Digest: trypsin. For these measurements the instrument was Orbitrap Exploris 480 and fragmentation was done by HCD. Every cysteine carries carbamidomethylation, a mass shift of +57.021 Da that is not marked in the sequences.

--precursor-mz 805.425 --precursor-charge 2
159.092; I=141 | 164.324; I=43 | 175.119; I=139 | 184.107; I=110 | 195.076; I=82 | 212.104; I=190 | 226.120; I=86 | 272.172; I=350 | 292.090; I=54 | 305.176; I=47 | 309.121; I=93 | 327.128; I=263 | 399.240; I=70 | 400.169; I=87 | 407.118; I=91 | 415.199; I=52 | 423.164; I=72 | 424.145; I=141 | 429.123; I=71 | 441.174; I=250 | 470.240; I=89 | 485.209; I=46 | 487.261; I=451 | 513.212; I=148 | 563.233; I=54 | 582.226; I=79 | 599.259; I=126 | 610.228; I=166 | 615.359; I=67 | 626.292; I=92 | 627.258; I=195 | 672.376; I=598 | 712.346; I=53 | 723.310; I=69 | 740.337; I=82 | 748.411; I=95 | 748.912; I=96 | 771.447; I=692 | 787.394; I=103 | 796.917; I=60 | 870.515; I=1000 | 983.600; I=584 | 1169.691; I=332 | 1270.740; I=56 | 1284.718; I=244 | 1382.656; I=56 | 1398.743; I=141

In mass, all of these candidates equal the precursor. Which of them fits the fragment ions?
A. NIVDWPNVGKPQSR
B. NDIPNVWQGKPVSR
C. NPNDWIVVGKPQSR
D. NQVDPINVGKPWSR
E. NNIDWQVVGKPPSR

C fits best. The b and y ion matches total 6 for A, 3 for B, 15 for C, 2 for D and 2 for E.

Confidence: confident, 99%
Explained peaks:
imm W: 159.092
y1: 175.119
a2: 184.107
b2-NH3: 195.076
b2: 212.104
int PQ: 226.120
b3-NH3: 309.121
int PND: 327.128
int WIV: 399.240
int DWI: 415.199
b4-H2O: 423.164
b4-NH3: 424.145
b4: 441.174
y4-NH3: 470.240
y4: 487.261
int PNDW: 513.212
a5: 599.259
b5-NH3: 610.228
y5: 615.359
int PNDWI: 626.292
b5: 627.258
y6: 672.376
a6: 712.346
b6-NH3: 723.310
b6: 740.337
y13^2: 748.411
y13^2+i: 748.912
y7: 771.447
prec-NH3^2: 796.917
y8: 870.515
y9: 983.600
y10: 1169.691
y11: 1284.718
y12: 1398.743